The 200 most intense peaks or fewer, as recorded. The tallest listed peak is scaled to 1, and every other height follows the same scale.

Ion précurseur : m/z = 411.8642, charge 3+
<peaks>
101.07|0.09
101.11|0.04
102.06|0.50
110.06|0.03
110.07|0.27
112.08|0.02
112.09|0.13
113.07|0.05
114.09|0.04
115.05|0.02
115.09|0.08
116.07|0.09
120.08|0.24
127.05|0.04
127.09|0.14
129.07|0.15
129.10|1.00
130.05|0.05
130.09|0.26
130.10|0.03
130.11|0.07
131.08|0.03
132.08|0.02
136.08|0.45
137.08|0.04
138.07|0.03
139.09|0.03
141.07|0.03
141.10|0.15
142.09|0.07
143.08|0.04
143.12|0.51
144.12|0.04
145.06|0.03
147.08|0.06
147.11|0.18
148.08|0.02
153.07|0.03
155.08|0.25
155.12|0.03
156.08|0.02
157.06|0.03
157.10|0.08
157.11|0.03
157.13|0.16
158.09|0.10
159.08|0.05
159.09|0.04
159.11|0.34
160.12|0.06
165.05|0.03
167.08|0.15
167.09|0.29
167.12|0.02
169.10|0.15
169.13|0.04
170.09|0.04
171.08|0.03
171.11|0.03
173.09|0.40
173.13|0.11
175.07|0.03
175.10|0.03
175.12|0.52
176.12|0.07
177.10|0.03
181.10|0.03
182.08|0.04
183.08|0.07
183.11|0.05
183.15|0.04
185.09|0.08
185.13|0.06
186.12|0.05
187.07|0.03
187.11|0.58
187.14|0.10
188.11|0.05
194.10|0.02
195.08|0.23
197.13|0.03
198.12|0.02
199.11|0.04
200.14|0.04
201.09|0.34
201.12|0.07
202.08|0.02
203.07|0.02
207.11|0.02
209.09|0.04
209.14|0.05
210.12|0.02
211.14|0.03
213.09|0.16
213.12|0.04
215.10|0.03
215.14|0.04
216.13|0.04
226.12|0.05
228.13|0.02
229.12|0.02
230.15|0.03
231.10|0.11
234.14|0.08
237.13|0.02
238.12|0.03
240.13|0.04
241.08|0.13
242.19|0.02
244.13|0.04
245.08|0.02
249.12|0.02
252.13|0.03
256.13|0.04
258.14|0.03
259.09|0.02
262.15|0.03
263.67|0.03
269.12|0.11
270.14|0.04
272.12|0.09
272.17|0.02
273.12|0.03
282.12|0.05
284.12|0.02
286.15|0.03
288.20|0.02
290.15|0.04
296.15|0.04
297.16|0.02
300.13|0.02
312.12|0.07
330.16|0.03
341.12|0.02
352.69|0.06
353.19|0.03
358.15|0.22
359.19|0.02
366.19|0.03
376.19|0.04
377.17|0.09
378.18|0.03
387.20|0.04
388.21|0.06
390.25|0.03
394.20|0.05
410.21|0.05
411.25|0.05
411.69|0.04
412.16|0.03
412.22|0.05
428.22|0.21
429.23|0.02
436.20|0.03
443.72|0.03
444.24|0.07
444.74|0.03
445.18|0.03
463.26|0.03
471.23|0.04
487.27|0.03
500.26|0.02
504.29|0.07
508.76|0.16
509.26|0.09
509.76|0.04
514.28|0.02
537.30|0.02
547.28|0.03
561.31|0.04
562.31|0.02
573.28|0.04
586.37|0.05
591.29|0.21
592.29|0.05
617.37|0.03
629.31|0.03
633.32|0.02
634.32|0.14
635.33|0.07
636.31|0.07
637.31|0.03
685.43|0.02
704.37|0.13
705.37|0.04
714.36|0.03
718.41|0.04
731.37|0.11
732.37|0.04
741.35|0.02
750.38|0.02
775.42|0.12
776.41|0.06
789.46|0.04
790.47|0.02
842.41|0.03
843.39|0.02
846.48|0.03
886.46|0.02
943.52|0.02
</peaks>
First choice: EEAEALYH(+57.02)SK
Reliability: 0.90
Not ruled out: none in contention
Formula: C53H80N14O20 | Mass error: +2.8 ppm | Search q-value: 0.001 | Protein's organism: Homo sapiens
Marked peaks: 147.11 is y1; 234.14 is y2; 428.22 is y3; 591.29 is y4; 296.15 is y4^2; 704.37 is y5; 352.69 is y5^2; 388.21 is y6^2; 259.09 is b2; 129.10 is y1-18; 130.09 is y1-17; 216.13 is y2-18; 410.21 is y3-18; 573.28 is y4-18; 443.72 is y7-18^2; 241.08 is b2-18; 312.12 is b3-18; 102.06 is a1; 231.10 is a2; 272.12 is AEA internal; 445.18 is YH(+57.02)S internal; 471.23 is LYH(+57.02) internal; 101.11 is immonium K; 110.07 is immonium H; 136.08 is immonium Y; 137.08 is immonium Y M+1; 353.19 is y5^2 M+1; 429.23 is y3 M+1; 592.29 is y4 M+1

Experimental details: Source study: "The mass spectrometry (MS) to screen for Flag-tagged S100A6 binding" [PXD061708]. The sample was sourced from Homo sapiens. The study looks for proteins that bind S100A6, to find regulatory factors linked to S100A6 in Hutchinson-Gilford progeria syndrome (HGPS) senescence. Flag-tagged S100A6 was expressed in HEK-293T cells and immunoprecipitated with anti-Flag. The pull-down was compared with a Flag-only control by LC-MS/MS. HEK-293T lysates (NP-40 buffer) immunoprecipitated with anti-Flag and protein A/G magnetic beads; eluate run on 15% SDS-PAGE, Coomassie-stained band excised, in-gel digested, LC-MS/MS on Q Exactive. Cleaved with trypsin. Spectra were recorded on Q Exactive using HCD fragmentation.